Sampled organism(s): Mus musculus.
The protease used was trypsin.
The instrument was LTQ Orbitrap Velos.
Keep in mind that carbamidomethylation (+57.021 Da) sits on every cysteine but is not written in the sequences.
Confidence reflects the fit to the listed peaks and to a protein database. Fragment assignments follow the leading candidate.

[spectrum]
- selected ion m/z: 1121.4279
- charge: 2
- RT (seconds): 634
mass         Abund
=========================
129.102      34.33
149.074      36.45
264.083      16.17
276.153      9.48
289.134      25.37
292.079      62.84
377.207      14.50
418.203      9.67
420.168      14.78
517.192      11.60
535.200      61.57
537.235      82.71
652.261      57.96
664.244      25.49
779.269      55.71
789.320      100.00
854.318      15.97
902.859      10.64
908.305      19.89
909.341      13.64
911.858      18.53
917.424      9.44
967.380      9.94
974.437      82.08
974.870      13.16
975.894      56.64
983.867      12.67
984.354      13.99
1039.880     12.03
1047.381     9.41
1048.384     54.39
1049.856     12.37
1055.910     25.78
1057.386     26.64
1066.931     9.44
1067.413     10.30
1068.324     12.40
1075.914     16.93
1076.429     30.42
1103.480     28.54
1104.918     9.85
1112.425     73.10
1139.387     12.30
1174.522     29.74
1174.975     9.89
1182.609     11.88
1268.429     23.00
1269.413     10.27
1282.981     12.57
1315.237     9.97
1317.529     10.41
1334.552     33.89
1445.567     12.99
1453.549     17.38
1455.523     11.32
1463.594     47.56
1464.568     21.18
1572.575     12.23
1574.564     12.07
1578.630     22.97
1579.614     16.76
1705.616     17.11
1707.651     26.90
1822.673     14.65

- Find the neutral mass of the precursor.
  It comes to 2240.841 Da, via (m/z − 1.00728) × 2.

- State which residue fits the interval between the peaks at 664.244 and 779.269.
  They sit 115.025 apart, and that matches aspartate (D) (residue mass 115.027).

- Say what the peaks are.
  129.102 y1-H2O, 264.083 a2, 276.153 y2, 289.134 internal CK, 292.079 b2, 377.207 y3, 420.168 b3, 517.192 b4-H2O, 535.200 b4, 537.235 y4, 652.261 y5, 664.244 b5, 779.269 b6, 789.320 y6, 854.318 y14^2+, 902.859 y15-H2O^2+, 908.305 b7, 911.858 y15^2+, 917.424 y7, 967.380 y16-NH3^2+, 974.437 y8, 975.894 y16^2+, 983.867 b16^2+, 1039.880 b17-NH3^2+, 1047.381 y17-NH3^2+, 1048.384 b17^2+, 1055.910 y17^2+, 1068.324 b8, 1103.480 y9, 1112.425 parent-H2O^2+, 1139.387 b9, 1174.522 y10, 1268.429 b10, 1317.529 y11-NH3, 1334.552 y11, 1445.567 y12-H2O, 1453.549 b12, 1463.594 y12, 1572.575 b13-H2O, 1578.630 y13, 1705.616 b14, 1707.651 y14, 1822.673 y15

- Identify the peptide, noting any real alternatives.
  #1 MCKDEDECAEGKHDCTEK - confident